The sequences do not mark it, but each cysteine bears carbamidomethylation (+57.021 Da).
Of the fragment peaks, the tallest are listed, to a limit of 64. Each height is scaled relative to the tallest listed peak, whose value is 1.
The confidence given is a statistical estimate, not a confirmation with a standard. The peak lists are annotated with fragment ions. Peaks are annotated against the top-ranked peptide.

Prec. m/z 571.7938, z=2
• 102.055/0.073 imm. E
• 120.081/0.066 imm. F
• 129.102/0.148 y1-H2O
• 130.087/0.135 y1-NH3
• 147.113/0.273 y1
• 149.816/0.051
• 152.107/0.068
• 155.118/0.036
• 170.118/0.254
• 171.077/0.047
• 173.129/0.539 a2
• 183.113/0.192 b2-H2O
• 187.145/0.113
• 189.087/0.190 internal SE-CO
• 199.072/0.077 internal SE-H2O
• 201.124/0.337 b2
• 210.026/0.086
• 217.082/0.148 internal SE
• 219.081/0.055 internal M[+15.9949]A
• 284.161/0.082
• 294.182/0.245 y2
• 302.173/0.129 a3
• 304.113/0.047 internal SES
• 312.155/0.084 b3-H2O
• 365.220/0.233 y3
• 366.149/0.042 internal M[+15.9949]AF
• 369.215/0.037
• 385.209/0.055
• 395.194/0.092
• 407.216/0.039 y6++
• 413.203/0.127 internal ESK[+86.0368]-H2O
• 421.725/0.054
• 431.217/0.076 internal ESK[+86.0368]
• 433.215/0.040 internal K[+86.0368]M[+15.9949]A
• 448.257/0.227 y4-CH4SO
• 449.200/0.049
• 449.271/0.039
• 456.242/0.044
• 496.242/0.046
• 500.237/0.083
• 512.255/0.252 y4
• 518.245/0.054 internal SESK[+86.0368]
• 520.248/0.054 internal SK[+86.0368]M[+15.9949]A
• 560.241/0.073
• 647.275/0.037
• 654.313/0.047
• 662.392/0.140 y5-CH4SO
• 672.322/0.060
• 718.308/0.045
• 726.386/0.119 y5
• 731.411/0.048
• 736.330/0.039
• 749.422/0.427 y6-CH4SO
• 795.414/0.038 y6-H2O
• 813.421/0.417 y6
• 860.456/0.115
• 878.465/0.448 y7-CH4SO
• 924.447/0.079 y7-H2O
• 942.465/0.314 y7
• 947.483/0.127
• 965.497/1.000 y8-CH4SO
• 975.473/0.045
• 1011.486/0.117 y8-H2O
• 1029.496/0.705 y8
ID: ISESK[+86.0368]M[+15.9949]AFK
Confidence: 90%
Chemical formula: C50H83N11O17S
Precursor mass error: +3.6 ppm
Cleavages seen: 8 of 8
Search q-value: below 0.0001
Precursor neutral mass: 1141.573 Da
Stretches of unproven order: none

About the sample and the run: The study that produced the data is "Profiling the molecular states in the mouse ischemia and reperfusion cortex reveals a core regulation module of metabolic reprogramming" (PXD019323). Species sampled: Mus musculus. The digesting enzyme was trypsin. The fragmentation method was HCD, and the measurements were made on Q Exactive Plus.